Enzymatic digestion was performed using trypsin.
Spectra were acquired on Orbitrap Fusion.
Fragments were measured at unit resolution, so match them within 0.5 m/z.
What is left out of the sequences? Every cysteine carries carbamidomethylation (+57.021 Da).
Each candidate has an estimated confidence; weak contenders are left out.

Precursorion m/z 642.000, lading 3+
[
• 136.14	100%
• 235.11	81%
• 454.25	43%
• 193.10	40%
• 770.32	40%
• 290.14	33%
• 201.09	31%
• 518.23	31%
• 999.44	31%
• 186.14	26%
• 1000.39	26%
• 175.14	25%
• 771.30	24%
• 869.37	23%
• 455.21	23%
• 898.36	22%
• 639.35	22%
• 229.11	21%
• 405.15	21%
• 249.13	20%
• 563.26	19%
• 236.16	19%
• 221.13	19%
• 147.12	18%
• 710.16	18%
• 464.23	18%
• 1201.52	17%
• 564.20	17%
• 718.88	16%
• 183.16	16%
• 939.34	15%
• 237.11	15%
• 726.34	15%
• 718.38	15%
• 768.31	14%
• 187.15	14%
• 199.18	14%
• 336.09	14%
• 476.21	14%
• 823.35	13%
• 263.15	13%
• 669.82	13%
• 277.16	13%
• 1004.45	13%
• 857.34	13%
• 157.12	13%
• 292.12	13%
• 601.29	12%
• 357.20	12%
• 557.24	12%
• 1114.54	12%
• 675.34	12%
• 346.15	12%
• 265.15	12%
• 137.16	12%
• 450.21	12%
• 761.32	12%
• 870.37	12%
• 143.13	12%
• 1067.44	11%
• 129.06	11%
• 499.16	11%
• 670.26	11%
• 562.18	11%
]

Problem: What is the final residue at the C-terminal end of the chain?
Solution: K, lysine.

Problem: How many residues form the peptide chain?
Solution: 16 residues.

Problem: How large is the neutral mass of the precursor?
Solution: 1922.978 Da, found by subtracting 1.00728 from the m/z and multiplying the difference by 3.

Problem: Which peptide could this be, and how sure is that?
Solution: LDIFPHSQIFYVSTEK (confidence 99%)

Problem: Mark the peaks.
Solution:
129.06	y1-H2O
136.14	Imm-Y
147.12	y1
201.09	a2
229.11	b2
464.23	y4
563.26	y5
601.29	y10(2+)
669.82	y11(2+)
718.38	y12(2+)
726.34	y6
1114.54	y9
1201.52	y10

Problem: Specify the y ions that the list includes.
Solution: y1, y4, y5, y6, y9, y10, y11 and y12.